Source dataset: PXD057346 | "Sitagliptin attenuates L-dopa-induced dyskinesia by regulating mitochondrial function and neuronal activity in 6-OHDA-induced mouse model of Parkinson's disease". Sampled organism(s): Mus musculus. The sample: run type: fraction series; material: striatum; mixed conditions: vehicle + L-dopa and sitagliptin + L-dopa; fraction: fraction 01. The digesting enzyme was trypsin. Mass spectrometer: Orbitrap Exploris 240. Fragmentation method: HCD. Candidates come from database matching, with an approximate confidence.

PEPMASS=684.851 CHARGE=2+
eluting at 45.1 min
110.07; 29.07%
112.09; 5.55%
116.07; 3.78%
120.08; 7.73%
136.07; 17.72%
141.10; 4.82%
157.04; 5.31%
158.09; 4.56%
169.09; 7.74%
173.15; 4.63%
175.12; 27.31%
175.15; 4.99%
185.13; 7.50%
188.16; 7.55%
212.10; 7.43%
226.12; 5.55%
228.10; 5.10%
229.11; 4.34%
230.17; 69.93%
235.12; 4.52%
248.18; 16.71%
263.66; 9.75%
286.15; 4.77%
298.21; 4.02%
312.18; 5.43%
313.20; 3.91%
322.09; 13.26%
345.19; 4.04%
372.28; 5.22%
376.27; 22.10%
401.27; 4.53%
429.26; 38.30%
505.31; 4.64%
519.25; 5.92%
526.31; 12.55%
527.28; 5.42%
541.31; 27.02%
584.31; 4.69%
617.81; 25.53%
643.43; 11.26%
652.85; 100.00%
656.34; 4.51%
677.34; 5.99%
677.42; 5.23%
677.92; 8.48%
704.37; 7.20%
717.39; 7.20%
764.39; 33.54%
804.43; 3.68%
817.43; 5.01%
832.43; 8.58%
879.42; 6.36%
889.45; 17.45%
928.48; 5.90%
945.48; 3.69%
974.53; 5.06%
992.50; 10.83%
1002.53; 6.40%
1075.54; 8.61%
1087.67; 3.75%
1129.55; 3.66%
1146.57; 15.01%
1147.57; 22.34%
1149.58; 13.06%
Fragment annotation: imm R-NH3 112.09, imm Y 136.07, y1-NH3 158.09, y1 175.12, y2-NH3 286.15, y5-NH3 584.31, y6 764.39, y7 879.42, y8 992.50
Rank 1: [+229.1629]-M[+15.9949]LDYQGLQR
Confidence in the match: 90%
Modifications: a TMT 6/10/11-plex tag on the N-terminus and oxidation on M1 | Chemical formula: C56[13C]4H98N15[15N]O18S | Intensity explained: 15% | Bond coverage: 4 of 8 | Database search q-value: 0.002 | Taxon: Mus musculus | Observed mass: 1367.687 Da | Order not shown by the fragments: Y4-Q8